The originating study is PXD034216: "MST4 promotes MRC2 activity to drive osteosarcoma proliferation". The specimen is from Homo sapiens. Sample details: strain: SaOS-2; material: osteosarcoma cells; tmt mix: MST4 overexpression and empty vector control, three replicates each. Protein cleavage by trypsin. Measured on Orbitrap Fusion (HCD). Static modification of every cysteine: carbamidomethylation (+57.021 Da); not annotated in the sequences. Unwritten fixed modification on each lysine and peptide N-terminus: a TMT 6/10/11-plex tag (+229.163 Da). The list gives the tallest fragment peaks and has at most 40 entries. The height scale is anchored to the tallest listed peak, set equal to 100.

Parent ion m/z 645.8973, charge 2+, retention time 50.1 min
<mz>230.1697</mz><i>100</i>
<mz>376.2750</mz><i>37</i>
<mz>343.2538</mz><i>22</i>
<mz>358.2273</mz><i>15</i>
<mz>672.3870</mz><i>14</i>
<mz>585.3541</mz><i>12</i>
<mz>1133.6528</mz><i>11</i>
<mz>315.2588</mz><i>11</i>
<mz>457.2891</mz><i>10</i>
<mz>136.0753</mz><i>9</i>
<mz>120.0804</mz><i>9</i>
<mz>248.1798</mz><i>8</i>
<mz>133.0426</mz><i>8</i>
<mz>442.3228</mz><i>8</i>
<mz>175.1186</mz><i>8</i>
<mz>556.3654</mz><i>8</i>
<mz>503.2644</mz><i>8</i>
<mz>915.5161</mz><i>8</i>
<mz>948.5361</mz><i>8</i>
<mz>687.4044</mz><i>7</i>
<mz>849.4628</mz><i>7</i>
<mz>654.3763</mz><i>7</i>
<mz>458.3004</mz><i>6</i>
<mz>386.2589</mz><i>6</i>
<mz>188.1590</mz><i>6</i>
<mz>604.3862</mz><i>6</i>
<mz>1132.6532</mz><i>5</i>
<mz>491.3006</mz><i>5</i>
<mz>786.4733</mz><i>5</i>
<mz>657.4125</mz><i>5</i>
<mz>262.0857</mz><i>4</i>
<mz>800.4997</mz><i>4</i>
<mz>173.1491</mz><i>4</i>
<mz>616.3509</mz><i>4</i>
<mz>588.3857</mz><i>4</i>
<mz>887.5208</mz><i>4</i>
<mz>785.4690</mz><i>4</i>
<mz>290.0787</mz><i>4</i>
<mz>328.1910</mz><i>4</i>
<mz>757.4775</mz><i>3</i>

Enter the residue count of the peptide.
7 residues.

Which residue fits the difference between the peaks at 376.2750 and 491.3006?
The two peaks differ by 115.0256; this matches aspartate (D), residue mass 115.0269.

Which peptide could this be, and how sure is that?
  LVNMLDK 85%
  IVNMLDK 10%
I/L variants: identical fragment masses.

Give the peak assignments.
230.1697 [cleaved tag]; 315.2588 [a1]; 343.2538 [b1]; 376.2750 [y1]; 442.3228 [b2]; 491.3006 [y2]; 556.3654 [b3]; 604.3862 [y3]; 687.4044 [b4]; 849.4628 [y5]; 887.5208 [a6]; 915.5161 [b6]; 948.5361 [y6]

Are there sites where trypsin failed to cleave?
There are none.

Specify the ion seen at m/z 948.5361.
The peak at m/z 948.5361 is the ion y6, which here means the last 6 residues (VNMLDK), charge 1+.